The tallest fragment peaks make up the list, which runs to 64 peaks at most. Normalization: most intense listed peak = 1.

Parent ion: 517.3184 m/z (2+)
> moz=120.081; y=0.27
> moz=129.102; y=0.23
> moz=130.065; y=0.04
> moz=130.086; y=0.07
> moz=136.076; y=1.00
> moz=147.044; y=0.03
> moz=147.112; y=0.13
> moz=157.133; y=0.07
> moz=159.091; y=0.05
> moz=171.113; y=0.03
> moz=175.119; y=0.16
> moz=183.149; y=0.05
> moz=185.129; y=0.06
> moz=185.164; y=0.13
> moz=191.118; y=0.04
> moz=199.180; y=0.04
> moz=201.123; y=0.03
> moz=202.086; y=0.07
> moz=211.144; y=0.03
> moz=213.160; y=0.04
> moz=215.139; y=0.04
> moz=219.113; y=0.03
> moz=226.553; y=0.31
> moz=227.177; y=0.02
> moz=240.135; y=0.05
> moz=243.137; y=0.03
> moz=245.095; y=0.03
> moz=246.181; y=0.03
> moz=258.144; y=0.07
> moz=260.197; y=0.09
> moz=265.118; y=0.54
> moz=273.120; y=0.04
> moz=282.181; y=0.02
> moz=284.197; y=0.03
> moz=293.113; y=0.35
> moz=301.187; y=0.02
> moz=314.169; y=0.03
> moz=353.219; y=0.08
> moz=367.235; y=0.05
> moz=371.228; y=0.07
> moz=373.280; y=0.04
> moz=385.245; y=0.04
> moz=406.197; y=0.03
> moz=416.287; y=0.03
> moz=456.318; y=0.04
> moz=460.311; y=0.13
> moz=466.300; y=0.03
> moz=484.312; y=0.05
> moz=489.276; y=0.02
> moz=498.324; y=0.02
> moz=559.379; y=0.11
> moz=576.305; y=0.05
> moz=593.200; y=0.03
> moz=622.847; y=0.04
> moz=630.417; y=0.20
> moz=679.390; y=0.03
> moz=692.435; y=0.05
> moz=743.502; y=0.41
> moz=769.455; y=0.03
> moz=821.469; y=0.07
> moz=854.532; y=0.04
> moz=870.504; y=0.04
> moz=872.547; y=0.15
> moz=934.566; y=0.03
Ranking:
  VLEYLGLVK, 98%
Modifications: none
Calculated monoisotopic mass: 1032.6219 Da
Backbone bonds with an ion: 6 of 8
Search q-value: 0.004
Source protein: Phenazine biosynthesis protein PhzF family (Ferpe_0262, H9UA65)
Position in protein: 82-90
Order taken from the database: Y4-L5, G6-L7
Ion assignments:
129.102 y1-H2O
130.086 y1-NH3
136.076 Imm-Y
147.112 y1
185.164 a2
213.160 b2
246.181 y2
284.197 LGL internal
406.197 LEY internal
416.287 y4
692.435 y6
821.469 y7
934.566 y8

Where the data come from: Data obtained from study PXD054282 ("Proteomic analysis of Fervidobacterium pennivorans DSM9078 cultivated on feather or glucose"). In terms of species, the sample is from Fervidobacterium pennivorans DSM 9078. Recorded for this sample: strain: DSM 9078; genome: CP003260. Protease used: trypsin. The mass spectrometer was Orbitrap Exploris 480.